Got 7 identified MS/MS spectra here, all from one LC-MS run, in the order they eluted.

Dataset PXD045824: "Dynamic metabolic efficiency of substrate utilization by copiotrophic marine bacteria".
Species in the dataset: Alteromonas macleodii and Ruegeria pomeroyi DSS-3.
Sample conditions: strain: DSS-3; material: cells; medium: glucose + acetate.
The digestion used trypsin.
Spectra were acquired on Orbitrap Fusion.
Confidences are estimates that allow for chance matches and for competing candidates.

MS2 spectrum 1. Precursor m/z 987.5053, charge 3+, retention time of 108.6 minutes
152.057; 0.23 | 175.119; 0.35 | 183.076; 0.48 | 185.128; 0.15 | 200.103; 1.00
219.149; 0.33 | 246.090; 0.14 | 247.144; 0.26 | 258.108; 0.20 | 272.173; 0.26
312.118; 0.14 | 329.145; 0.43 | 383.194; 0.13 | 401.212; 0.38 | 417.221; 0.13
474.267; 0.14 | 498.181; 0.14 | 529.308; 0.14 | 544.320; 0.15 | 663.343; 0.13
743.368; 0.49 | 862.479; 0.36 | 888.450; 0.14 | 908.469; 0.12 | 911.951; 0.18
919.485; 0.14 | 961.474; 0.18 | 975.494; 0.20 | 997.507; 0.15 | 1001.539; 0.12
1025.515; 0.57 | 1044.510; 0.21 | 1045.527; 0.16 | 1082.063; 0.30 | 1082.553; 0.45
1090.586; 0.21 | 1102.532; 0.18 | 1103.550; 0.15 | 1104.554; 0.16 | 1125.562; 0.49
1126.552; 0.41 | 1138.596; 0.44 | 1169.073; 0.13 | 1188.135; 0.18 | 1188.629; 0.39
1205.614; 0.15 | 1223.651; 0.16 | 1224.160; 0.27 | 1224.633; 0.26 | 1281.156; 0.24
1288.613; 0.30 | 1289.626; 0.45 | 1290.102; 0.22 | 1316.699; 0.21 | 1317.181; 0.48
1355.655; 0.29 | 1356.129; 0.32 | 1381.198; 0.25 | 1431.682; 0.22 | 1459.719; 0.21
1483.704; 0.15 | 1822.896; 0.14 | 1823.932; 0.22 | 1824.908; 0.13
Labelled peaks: y1 = 175.119, y3 = 401.212, y4 = 529.308, y7 = 862.479, y9 = 1090.586, y10 = 1205.614, y12 = 1483.704, y16 = 1822.896, y16^2+ = 911.951, y19^2+ = 1025.515, y20^2+ = 1082.063, y22^2+ = 1188.135, y23^2+ = 1223.651, y24^2+ = 1281.156, y26^2+ = 1381.198, b2 = 200.103, b3 = 329.145, b2-NH3 = 183.076, b3-NH3 = 312.118, b5-NH3 = 498.181, int. QE = 258.108, y22^2+ isotope = 1188.629, y23^2+ isotope = 1224.160
Putative peptide: AQEADAVLLGAVGGPKYDDLDFSVKPER [0.99]

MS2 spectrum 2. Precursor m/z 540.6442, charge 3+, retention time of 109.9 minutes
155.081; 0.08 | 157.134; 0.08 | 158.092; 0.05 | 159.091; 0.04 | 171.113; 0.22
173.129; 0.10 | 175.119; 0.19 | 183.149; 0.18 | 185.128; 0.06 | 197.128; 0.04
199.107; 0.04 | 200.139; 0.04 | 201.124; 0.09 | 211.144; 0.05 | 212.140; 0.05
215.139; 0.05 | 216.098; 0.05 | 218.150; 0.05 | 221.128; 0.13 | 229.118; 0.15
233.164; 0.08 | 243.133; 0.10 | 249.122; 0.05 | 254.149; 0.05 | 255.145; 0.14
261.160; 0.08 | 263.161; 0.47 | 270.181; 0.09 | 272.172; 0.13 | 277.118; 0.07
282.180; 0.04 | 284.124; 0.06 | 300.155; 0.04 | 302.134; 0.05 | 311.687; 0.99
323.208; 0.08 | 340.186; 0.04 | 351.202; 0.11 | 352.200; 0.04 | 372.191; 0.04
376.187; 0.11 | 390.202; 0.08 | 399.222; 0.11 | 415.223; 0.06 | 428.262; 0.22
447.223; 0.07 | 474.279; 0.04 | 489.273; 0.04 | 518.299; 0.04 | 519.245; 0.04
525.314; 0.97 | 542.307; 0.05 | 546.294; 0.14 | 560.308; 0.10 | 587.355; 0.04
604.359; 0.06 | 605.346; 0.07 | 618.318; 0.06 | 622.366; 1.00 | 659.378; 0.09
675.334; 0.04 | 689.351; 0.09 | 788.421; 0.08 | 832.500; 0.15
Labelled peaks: y1 = 175.119, y2 = 272.172, y4 = 428.262, y5 = 525.314, y5^2+ = 263.161, y6 = 622.366, y6^2+ = 311.687, y8 = 832.500, b2 = 171.113, b3 = 270.181, b4 = 399.222, b5 = 546.294, b6 = 659.378, b7 = 788.421, y1-NH3 = 158.092, y2-NH3 = 255.145, y6-NH3 = 605.346, a5 = 518.299, int. PG = 155.081, int. PI-CO = 183.149, int. VP = 197.128, int. VE-CO = 201.124, int. PI = 211.144, int. LE-CO = 215.139, int. VE = 229.118, int. FL-CO = 233.164, int. LE = 243.133, int. EF-CO = 249.122, int. PGV = 254.149, int. FL = 261.160, int. EF = 277.118, int. LEP = 340.186, int. PPGV = 351.202, int. EFL-H2O = 372.191, int. VEF = 376.187, int. EFL = 390.202, int. VEFL = 489.273, int. EFLE = 519.245
Putative peptide: AVVEFLEPIPPGVPR [0.99]

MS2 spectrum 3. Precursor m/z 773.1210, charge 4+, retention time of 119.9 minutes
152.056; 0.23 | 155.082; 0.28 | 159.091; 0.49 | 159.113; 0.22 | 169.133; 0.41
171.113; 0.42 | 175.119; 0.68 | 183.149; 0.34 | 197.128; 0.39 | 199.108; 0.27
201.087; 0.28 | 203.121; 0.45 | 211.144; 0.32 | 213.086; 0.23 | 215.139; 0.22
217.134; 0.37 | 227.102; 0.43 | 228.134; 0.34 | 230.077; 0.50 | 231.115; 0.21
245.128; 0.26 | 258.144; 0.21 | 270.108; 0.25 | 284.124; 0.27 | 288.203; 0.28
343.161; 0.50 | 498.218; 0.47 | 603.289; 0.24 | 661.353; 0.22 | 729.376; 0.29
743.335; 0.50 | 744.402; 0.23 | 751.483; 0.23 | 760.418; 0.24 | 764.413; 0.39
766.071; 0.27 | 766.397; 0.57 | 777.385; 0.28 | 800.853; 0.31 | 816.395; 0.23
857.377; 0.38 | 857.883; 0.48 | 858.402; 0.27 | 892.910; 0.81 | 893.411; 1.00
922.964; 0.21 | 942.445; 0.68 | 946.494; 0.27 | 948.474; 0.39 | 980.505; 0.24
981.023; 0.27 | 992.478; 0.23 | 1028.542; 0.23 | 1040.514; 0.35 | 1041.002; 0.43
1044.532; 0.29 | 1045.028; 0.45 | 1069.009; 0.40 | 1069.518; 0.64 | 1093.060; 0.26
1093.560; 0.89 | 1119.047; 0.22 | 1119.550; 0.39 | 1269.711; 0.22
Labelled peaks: y1 = 175.119, y12^2+ = 743.335, y13^2+ = 800.853, y15^2+ = 892.910, y16^2+ = 942.445, y18^2+ = 1040.514, y19^2+ = 1069.009, y27^3+ = 992.478, b2 = 230.077, b3 = 343.161, y8-H2O = 946.494, int. PDG = 270.108, int. PDGLD = 498.218, y15^2+ isotope = 893.411, y19^2+ isotope = 1069.518
Putative peptide: NDLPDGLDLGPVVAIDC[+57.0215]ETMGLNPHRDR [0.90]

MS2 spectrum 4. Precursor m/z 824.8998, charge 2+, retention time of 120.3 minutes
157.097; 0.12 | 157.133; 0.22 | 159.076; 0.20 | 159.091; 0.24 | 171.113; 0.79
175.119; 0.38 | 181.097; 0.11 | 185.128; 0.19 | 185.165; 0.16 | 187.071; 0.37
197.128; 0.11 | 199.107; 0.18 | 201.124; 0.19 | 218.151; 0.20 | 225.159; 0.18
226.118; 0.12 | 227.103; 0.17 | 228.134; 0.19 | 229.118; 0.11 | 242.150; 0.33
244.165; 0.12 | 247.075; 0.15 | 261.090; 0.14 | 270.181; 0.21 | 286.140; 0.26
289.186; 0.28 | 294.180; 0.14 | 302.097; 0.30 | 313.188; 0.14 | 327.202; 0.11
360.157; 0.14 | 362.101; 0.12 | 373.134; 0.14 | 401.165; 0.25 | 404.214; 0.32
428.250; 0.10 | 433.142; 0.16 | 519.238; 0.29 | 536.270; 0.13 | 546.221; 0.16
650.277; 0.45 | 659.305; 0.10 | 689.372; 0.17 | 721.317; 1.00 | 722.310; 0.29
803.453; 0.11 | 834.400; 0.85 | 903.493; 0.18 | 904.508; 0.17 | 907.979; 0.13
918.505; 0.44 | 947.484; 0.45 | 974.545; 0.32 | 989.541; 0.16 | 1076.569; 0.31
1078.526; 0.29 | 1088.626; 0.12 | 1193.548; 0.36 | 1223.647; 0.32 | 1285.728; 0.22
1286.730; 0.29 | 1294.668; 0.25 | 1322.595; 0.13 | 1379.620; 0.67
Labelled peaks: y2 = 218.151, y3 = 289.186, y4 = 404.214, y5 = 519.238, y6 = 650.277, y7 = 721.317, y8 = 834.400, y9 = 947.484, y10 = 1078.526, y11 = 1193.548, y12 = 1322.595, y13 = 1379.620, b2 = 171.113, b3 = 270.181, b4 = 327.202, y2-NH3 = 201.124, int. VG = 157.097, int. LA-CO = 157.133, int. GE-CO = 159.076, int. LA = 185.128, int. GE = 187.071, int. DM = 247.075, int. VGE = 286.140, int. GED = 302.097, int. DML = 360.157, int. MDD = 362.101, int. DDAA = 373.134, int. VGED = 401.165, int. GEDM = 433.142
Putative peptide: GLVGEDMLLAMDDAAK [0.99]

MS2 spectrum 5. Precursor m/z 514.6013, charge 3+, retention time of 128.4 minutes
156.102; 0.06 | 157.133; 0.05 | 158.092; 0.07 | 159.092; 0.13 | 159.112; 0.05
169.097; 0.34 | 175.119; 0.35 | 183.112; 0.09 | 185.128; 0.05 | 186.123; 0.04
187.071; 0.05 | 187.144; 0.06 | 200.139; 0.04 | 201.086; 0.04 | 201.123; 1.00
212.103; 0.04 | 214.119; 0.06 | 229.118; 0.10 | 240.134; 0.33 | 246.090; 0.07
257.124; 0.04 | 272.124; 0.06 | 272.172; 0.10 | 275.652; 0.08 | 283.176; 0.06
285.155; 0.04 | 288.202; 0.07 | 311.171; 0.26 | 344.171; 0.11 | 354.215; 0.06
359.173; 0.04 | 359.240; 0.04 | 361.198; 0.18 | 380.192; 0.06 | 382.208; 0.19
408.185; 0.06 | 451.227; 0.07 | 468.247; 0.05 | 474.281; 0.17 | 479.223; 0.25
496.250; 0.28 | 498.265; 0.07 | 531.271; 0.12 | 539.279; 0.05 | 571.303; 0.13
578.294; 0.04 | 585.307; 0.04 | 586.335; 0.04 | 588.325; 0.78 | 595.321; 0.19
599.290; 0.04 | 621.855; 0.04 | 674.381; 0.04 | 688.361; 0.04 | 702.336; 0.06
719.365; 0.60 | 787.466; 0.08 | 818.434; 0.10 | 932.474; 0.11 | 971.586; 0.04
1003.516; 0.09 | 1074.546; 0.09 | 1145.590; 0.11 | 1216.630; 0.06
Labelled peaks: y1 = 175.119, y2 = 361.198, y3 = 474.281, y4 = 588.325, y5 = 719.365, y6 = 818.434, y7 = 932.474, y8 = 1003.516, y9 = 1074.546, y10 = 1145.590, y11 = 1216.630, b2 = 229.118, b5 = 468.247, b6 = 539.279, y1-NH3 = 158.092, y2-NH3 = 344.171, y4-NH3 = 571.303, y5-NH3 = 702.336, a2 = 201.123, int. PA = 169.097, int. NV-CO = 186.123, int. NV = 214.119, int. PAA = 240.134, int. MN = 246.090, int. AAN = 257.124, int. ANV = 285.155, int. PAAA = 311.171, int. MNL = 359.173, int. PAAAA = 382.208, int. PAAAAN = 496.250, imm(W) = 159.092
Putative peptide: DLPAAAANVMNLWR [0.99]

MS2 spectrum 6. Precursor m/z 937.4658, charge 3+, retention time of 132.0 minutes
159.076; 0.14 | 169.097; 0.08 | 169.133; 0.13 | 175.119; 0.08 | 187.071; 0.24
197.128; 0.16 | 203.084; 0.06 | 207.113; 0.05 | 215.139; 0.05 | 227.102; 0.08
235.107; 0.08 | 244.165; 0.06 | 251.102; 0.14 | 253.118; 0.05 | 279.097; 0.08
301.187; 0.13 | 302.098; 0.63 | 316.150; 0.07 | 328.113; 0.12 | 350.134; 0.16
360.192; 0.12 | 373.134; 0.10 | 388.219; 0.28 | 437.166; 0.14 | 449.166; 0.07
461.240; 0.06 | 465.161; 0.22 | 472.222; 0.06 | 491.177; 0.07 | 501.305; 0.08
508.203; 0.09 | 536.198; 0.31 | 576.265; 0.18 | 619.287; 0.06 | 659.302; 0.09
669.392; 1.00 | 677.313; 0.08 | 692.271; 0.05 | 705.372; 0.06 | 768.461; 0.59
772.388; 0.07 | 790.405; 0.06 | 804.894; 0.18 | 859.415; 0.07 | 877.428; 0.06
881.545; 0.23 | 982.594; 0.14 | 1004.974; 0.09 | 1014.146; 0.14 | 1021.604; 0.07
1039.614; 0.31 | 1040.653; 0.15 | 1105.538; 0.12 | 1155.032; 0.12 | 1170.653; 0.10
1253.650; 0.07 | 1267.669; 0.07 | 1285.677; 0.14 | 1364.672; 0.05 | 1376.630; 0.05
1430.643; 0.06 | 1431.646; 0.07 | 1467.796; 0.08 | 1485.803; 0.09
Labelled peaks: y2 = 244.165, y3 = 301.187, y4 = 388.219, y5 = 501.305, y7 = 669.392, y8 = 768.461, y9 = 881.545, y10 = 982.594, y11 = 1039.614, y12 = 1170.653, y13 = 1285.677, y15 = 1485.803, b2 = 187.071, b3 = 302.098, b4 = 465.161, b5 = 536.198, y11-H2O = 1021.604, y13-H2O = 1267.669, y15-H2O = 1467.796, a2 = 159.076, a4 = 437.166, a5 = 508.203, int. AP = 169.097, int. PV-CO = 169.133, int. PV = 197.128, int. YA-CO = 207.113, int. TL = 215.139, int. YA = 235.107, int. DY-CO = 251.102, int. DY = 279.097, int. SLD = 316.150, int. ADY = 350.134, int. PVY = 360.192, int. PVYT = 461.240, int. PVYTD = 576.265, int. PVYTDT = 677.313
Putative peptide: DADYAPVYTDTLSLDMGTIVPAISGPK [0.99]

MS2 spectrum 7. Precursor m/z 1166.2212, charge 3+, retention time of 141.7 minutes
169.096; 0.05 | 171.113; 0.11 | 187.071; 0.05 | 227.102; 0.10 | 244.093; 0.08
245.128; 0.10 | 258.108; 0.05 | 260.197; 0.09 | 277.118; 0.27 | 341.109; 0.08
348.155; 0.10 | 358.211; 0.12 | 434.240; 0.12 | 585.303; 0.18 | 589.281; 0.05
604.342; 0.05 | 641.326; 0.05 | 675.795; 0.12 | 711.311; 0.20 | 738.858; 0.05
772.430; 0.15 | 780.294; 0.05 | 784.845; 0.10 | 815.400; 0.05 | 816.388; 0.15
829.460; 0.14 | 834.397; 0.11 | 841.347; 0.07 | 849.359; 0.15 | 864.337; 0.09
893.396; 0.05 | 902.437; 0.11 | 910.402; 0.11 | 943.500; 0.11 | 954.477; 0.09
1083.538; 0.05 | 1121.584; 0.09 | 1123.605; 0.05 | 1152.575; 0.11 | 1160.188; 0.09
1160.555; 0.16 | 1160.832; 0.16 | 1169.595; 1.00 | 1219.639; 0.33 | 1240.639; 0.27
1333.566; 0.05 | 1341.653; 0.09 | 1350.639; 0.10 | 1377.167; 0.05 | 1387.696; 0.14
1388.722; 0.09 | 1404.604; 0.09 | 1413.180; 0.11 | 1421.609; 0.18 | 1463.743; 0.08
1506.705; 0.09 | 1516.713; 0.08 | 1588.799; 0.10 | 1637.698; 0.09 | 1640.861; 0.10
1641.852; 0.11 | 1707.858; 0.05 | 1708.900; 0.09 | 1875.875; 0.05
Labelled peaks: y2 = 260.197, y5 = 604.342, y7 = 772.430, y8 = 829.460, y9 = 943.500, y11 = 1169.595, y11^2+ = 585.303, y12 = 1240.639, y13 = 1387.696, b7 = 834.397, b13 = 1421.609, y11-NH3 = 1152.575, b7-H2O = 816.388, b12-NH3 = 1333.566, b13-NH3 = 1404.604, p-NH3^3+ = 1160.555, int. DAA = 258.108, int. AFE = 348.155
Putative peptide: ELSYNNINDTDAAFELVAEFAPENGPAC[+57.0215]AIIK [0.90]